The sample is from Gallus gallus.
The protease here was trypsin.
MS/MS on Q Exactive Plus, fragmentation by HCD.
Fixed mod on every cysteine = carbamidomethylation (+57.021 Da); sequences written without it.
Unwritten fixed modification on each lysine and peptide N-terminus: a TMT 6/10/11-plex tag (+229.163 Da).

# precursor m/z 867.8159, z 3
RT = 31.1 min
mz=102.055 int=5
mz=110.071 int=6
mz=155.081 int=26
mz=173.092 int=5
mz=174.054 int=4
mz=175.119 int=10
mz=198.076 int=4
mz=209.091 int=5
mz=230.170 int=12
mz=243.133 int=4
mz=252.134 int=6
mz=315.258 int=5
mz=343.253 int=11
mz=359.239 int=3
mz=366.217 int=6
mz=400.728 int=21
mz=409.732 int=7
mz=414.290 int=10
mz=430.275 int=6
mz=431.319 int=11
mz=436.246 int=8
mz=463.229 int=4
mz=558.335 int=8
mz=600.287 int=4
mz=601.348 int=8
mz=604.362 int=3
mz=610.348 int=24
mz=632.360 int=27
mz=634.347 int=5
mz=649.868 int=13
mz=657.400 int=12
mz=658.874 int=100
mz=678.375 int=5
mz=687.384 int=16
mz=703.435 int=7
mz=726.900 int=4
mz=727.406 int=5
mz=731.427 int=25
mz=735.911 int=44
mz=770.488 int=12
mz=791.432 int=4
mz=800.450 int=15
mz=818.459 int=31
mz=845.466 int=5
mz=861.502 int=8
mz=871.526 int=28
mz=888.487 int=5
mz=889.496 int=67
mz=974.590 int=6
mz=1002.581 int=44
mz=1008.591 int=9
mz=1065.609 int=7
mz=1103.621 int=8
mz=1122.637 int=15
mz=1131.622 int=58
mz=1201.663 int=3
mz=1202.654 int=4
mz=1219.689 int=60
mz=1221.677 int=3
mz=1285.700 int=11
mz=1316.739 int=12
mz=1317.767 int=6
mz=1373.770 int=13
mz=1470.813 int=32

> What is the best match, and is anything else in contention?
  LAW[Dioxidation]VSALEPGPPGGHTLVQALAR	0.90

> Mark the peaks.
y1	175.119
y3	359.239
y4	430.275
y5	558.335
y6	657.400
y7	770.488
y8	871.526
y9	1008.591
y10	1065.609
y11	1122.637
y12	1219.689
y12++	610.348
y13	1316.739
y13++	658.874
y14	1373.770
y14++	687.384
y15	1470.813
y15++	735.911
b1	343.253
b2	414.290
b3	632.360
b4	731.427
b5	818.459
b6	889.496
b7	1002.581
b8	1131.622
b10	1285.700
y12-NH3	1202.654
y12-H2O++	601.348
y13-H2O++	649.868
y14-H2O++	678.375
y15-H2O++	726.900
y16-H2O++	791.432
b5-H2O	800.450
a1	315.258
a3	604.362
a4	703.435
a6	861.502
a7	974.590
a8	1103.621
int PG	155.081
int LE	243.133
int PGP	252.134
int PGPPGG	463.229
immonium E	102.055
immonium H	110.071
whole tag	230.170
y15-H2O++ M+1	727.406

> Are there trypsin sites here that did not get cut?
No, none.

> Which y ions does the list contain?
y1, y3, y4, y5, y6, y7, y8, y9, y10, y11, y12, y13, y14 and y15.

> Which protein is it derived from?
FIST C-domain domain-containing protein (RCJMB04_6j20, Q5ZLD9), residues 54 to 76.